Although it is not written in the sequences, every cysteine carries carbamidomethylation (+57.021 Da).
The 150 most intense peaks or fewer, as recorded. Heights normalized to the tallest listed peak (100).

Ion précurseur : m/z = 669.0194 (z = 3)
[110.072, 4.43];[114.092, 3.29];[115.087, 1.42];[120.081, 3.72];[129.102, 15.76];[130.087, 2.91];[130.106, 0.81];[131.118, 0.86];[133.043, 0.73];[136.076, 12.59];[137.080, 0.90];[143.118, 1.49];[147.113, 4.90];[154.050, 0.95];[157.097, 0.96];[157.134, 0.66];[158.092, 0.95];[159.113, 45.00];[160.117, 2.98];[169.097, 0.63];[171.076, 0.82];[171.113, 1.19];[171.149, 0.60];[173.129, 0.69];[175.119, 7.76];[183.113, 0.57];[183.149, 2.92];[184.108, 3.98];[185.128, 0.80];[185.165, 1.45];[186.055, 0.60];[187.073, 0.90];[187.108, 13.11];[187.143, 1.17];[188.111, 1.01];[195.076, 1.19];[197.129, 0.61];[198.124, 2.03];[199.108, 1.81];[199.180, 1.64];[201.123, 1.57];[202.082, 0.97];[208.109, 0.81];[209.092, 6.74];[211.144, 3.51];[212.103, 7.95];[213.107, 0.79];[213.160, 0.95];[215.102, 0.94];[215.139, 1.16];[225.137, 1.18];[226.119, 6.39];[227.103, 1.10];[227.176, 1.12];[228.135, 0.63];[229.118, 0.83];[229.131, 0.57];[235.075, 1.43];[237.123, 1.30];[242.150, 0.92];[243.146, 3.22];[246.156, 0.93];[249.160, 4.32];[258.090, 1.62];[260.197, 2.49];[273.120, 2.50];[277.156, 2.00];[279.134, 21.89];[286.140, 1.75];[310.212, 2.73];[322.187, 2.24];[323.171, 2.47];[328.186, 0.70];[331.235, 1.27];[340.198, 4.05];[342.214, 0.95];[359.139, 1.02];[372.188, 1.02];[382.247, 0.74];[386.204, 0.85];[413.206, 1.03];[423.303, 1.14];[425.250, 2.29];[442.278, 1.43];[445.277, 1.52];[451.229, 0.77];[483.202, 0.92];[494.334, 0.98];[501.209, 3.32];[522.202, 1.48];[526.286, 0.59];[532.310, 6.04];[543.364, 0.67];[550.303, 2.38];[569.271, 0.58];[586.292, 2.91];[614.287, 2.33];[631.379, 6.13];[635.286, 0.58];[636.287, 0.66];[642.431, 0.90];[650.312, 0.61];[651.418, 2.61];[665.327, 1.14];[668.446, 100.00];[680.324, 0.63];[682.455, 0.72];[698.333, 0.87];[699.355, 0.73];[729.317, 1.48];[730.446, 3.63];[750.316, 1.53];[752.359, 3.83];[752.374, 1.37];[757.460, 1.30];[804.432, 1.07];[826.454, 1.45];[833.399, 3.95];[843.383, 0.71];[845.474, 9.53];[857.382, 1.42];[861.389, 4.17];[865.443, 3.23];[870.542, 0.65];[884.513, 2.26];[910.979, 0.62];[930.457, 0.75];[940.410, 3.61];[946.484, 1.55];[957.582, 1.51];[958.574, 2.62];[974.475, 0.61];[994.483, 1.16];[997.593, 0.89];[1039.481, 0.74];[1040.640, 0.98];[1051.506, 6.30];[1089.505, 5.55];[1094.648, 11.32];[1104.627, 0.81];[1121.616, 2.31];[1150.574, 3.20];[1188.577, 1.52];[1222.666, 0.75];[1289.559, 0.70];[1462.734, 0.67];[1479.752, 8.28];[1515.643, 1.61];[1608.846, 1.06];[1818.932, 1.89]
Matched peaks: [(147.11, "y1"), (260.20, "y2"), (331.24, "y3"), (445.28, "y4"), (532.31, "y5"), (631.38, "y6"), (730.45, "y7"), (845.47, "y8"), (1121.62, "y10"), (1222.67, "y11"), (1479.75, "y13"), (804.43, "y14^2"), (1818.93, "y16"), (187.11, "b2"), (129.10, "y1-18"), (130.09, "y1-17"), (1462.73, "y13-17"), (169.10, "b2-18"), (159.11, "a2"), (273.12, "int. SNA"), (328.19, "int. IDV"), (340.20, "int. PNK"), (359.14, "int. PCT"), (372.19, "int. VSNA"), (386.20, "int. SNAL"), (522.20, "int. PCTY"), (635.29, "int. PCTYI"), (698.33, "int. PNKPCT"), (750.32, "int. PCTYID"), (133.04, "imm C(cam)"), (136.08, "imm Y"), (130.11, "y1-18+i"), (137.08, "imm Y+i"), (160.12, "a2+i"), (188.11, "b2+i")]
What it could be:
* SVPNKPCTYIDVVSNALK (almost certain, 99%)
Calculated mass: 2004.0350 Da
Precursor error: +0.7 ppm
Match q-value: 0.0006
Neutral mass: 2004.036 Da
Order taken from the database: S1-V2, P3-N4, P6-C7, Y9-I10

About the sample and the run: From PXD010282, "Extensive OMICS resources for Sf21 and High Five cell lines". Species listed for the study: Spodoptera frugiperda and Trichoplusia ni. Protein digestion was performed with trypsin. Note that fragments of known charge are reported as if singly charged.